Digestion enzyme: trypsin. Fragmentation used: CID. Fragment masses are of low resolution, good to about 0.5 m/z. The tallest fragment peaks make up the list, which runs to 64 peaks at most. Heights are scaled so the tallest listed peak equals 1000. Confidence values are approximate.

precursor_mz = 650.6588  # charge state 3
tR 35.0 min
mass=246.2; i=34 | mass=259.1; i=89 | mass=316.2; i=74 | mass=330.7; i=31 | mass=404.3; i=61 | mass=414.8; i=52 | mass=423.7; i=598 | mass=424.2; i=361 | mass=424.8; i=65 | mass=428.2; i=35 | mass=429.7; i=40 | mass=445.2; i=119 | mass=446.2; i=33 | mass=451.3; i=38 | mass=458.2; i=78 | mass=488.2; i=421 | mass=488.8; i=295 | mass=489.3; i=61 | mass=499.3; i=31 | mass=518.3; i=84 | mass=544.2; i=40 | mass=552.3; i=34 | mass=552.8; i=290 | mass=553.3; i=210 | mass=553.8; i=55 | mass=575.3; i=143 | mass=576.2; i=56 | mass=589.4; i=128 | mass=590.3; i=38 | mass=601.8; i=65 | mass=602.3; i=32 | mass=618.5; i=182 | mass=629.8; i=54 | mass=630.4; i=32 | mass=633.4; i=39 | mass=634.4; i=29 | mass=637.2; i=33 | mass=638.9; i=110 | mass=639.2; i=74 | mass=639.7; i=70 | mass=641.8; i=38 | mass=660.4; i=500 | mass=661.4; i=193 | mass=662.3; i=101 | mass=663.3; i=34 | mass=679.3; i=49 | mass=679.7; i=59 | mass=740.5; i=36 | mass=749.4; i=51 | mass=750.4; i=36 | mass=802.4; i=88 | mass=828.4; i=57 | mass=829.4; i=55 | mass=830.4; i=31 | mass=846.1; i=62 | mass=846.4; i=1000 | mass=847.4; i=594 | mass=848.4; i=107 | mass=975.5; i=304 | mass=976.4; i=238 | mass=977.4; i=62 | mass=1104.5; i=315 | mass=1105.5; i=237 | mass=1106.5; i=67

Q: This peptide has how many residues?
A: 17 residues in total.

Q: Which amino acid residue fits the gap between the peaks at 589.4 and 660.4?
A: The match is alanine (A): gap 71.0, residue mass 71.0.

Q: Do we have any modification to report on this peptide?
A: Yes. The peptide carries the following: a TMTpro tag on the N-terminus.

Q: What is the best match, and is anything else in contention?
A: [+304.2071]-AAAAAWEEPSSGNGTAR
How sure: confident
Next best: none found

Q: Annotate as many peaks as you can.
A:
- 246.2: y2
- 404.3: y4
- 575.3: y6
- 662.3: y7
- 749.4: y8
- 846.4: y9
- 423.7: y9(2+)
- 975.5: y10
- 488.2: y10(2+)
- 589.4: b4
- 660.4: b5
- 802.4: b14(2+)
- 518.3: y5 or b3
- 552.8: y11(2+) or b8(2+)
- 1104.5: y11 or b8
- 576.2: y6 M+1
- 590.3: b4 M+1
- 661.4: b5 M+1
- 663.3: y7 M+1
- 847.4: y9 M+1
- 976.4: y10 M+1

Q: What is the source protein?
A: Protein RCC2 (RCC2, Q9P258), residues 6 to 22.